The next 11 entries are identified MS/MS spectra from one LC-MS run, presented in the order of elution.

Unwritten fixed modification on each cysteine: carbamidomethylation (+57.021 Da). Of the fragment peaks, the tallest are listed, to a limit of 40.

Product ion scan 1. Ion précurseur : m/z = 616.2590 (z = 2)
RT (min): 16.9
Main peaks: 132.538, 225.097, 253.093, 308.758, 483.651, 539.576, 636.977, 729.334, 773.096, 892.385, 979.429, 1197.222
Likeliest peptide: DHSYYNYNR (highly likely, 90%)
Intensity explained: 56%
Observed mass: 1230.503 Da
Fragment matches:
  225.097 a2
  253.093 b2
  729.334 y5
  892.385 y6
  979.429 y7

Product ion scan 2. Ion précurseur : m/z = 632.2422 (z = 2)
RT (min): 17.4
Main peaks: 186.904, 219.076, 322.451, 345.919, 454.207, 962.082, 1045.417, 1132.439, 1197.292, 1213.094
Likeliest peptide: MSDTCSQCFK (highly likely, 90%)
Intensity explained: 40%
Observed mass: 1262.470 Da
Fragment matches:
  219.076 b2
  454.207 y3
  1045.417 y8
  1132.439 y9

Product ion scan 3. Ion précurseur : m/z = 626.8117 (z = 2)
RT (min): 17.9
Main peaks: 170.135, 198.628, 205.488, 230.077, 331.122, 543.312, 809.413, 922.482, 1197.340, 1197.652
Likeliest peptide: DNTIEHPEVAK (highly likely, 90%)
Intensity explained: 63%
Observed mass: 1251.609 Da
Fragment matches:
  230.077 b2
  331.122 b3
  543.312 y5
  809.413 y7
  922.482 y8

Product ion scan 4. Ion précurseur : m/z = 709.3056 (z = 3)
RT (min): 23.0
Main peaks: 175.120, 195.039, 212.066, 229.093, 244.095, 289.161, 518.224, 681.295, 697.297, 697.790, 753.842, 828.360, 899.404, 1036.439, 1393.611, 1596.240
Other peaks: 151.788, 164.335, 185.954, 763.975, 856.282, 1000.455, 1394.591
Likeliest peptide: NNNNYINENHAFYNDNR (almost certain, 99%)
Intensity explained: 74%
Observed mass: 2124.895 Da
Fragment matches:
  175.120 y1
  212.066 b2-NH3
  229.093 b2
  244.095 internal NE
  289.161 y2
  518.224 y4
  681.295 y5
  697.297 y11++
  753.842 y12++
  828.360 y6
  899.404 y7
  1036.439 y8
  1393.611 y11

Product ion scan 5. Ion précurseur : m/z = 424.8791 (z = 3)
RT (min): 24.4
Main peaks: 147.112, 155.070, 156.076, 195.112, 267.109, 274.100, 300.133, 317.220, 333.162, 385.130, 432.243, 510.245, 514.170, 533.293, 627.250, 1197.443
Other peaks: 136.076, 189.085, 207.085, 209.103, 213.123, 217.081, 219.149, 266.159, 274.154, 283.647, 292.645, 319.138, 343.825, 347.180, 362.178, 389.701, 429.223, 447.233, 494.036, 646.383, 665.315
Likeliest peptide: SCHELITDGLK (almost certain, 99%)
Intensity explained: 49%
Observed mass: 1271.615 Da
Fragment matches:
  147.112 y1
  189.085 internal TD-CO
  217.081 internal TD
  267.109 internal HE
  274.100 internal TDG
  317.220 y3
  385.130 b3
  432.243 y4
  514.170 b4
  533.293 y5
  627.250 b5
  646.383 y6

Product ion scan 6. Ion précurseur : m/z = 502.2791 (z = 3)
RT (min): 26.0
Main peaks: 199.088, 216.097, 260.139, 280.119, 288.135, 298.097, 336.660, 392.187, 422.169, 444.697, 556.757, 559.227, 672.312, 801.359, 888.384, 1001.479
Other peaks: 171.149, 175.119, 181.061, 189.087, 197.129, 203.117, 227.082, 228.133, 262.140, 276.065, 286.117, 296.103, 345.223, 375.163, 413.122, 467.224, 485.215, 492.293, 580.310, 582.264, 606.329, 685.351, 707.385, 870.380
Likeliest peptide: LQNKNSLTNFAVR (highly likely, 90%)
Intensity explained: 9%
Observed mass: 1503.815 Da
Fragment matches:
  175.119 y1
  345.223 y3
  492.293 y4
  580.310 b5-H2O
  606.329 y5
  685.351 b6
  707.385 y6

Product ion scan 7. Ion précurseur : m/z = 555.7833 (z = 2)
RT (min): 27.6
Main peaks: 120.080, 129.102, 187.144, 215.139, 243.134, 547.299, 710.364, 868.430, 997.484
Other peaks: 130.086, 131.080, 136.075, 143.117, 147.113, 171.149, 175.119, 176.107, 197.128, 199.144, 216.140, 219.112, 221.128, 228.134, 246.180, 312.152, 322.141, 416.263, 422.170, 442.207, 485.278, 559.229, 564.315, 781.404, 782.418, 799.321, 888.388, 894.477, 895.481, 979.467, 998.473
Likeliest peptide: LESAYMQLR (almost certain, 99%)
Intensity explained: 48%
Observed mass: 1109.552 Da
Fragment matches:
  136.075 imm(Y)
  175.119 y1
  215.139 a2
  216.140 a2 iso1
  243.134 b2
  312.152 b3-H2O
  322.141 internal SAY
  416.263 y3
  547.299 y4
  710.364 y5
  781.404 y6
  868.430 y7
  979.467 y8-H2O
  997.484 y8

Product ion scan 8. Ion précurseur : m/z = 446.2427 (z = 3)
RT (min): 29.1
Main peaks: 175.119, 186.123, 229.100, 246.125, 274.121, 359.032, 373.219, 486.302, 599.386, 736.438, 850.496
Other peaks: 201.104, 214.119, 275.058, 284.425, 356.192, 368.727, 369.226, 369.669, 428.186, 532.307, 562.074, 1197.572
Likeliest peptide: CINVNHILPTR (almost certain, 99%)
Intensity explained: 74%
Observed mass: 1335.706 Da
Fragment matches:
  175.119 y1
  186.123 internal NV-CO
  214.119 internal NV
  246.125 a2
  274.121 b2
  356.192 y3-NH3
  368.727 y6++
  369.669 b6++
  373.219 y3
  486.302 y4
  532.307 y9++
  599.386 y5
  736.438 y6
  850.496 y7

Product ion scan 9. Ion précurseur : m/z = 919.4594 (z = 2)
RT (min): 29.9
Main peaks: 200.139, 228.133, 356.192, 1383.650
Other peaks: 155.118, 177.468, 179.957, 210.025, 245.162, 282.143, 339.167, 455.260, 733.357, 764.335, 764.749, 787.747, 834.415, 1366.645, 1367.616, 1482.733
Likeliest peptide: NIQVPTTSYTMNNNIK (highly likely, 90%)
Intensity explained: 83%
Observed mass: 1836.904 Da
Fragment matches:
  200.139 a2
  228.133 b2
  339.167 b3-NH3
  356.192 b3
  455.260 b4
  733.357 y6
  834.415 y7
  1366.645 y12-NH3
  1383.650 y12
  1482.733 y13

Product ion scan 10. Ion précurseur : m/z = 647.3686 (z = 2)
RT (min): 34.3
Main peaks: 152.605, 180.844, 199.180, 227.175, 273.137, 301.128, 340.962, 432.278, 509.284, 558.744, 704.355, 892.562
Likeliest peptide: NWTPLHIAITK (highly likely, 90%)
Intensity explained: 39%
Observed mass: 1292.723 Da
Fragment matches:
  273.137 a2
  301.128 b2
  432.278 y4
  892.562 y8

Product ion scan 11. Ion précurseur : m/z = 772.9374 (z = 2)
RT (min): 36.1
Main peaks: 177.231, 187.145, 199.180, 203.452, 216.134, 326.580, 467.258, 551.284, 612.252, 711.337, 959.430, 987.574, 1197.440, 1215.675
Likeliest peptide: SKNIDPLLLEQFK (highly likely, 90%)
Intensity explained: 39%
Observed mass: 1543.860 Da
Fragment matches:
  216.134 b2
  551.284 y4
  987.574 y8
  1215.675 y10

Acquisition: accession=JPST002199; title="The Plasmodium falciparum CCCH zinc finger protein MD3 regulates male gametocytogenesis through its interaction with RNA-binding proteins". Conditions of this sample: organism: Plasmodium falciparum. Proteins were proteolysed with trypsin. These are HCD spectra.